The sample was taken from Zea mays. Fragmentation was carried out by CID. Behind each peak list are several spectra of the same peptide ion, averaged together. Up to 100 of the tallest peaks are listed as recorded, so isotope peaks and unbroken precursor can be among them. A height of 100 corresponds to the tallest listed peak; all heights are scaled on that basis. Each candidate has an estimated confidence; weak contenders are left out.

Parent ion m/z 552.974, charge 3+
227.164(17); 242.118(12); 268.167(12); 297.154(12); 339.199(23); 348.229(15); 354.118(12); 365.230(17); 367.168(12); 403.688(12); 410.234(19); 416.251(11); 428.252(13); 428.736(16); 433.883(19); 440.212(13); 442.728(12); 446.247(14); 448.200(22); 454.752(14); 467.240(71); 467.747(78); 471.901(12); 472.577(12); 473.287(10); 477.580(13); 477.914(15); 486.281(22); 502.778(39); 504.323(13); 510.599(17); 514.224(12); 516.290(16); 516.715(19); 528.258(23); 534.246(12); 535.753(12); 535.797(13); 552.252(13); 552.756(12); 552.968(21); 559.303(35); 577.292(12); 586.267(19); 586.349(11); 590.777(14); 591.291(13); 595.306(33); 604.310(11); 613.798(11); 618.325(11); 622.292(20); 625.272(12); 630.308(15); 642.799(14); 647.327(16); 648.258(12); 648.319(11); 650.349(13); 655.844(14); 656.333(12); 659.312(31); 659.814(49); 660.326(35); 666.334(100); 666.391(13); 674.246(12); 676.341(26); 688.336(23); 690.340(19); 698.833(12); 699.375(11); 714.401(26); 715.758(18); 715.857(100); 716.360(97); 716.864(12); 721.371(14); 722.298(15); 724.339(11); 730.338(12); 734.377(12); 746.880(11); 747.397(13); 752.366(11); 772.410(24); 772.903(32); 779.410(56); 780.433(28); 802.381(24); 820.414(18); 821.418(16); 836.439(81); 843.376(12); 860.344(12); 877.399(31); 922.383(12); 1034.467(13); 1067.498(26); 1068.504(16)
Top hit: LLLHIHQNEPDISK
Conf.: firm, 99%
Could also be: none
PTMs: none | Theoretical neutral mass: 1655.8995 Da | Bonds covered: 9 of 13 | Order not shown by the fragments: H6-Q7, P10-D11, I12-K14
Interpreted peaks: b2+ at 227.16, b7++ at 428.25, y12+++ at 477.58, y12+++ isotope at 477.91, y9++ at 534.25, p+++ at 552.97, y5+ at 559.30, y10++ at 590.78, b11-NH3++ at 647.33, y11-H2O++ at 650.35, b11++ at 655.84, y11++ at 659.31, y11++ isotope at 659.81, y11++ 2nd isotope at 660.33, y6+ at 688.34, y12++ at 715.86, y12++ isotope at 716.36, y12++ 2nd isotope at 716.86, b13-H2O++ at 746.88, b13-NH3++ at 747.40, y13++ at 772.41, y13++ isotope at 772.90, y7+ at 802.38, y9+ at 1067.50, y9+ isotope at 1068.50